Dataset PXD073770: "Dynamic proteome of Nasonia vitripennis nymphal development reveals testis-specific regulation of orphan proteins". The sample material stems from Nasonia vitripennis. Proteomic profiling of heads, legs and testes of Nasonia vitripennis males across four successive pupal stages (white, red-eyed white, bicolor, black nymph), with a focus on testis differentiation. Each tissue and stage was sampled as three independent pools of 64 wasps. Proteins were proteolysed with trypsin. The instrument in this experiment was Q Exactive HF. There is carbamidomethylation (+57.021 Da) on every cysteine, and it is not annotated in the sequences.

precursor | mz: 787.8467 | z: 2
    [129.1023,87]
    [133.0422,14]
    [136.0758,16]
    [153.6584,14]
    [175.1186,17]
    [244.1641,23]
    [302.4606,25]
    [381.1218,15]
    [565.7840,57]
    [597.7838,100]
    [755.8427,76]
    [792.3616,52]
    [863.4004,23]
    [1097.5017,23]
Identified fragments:
175.12 → y1+ +R
792.36 → y8+
863.40 → y9+ +A
1097.50 → y11+ +PH
597.78 → y12++ +P
381.12 → b3+ +YGC
565.78 → y12-CH4SO++
755.84 → precursor-CH4SO++
133.04 → C(cam) immonium
136.08 → Y immonium
Peptide call: YGCPPHAGGGIGM(ox)ER
Estimated confidence: 90%
Chemical formula: C65H99N21O21S2 | Theoretical neutral mass: 1573.6766 Da | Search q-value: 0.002 | Neutral mass: 1573.679 Da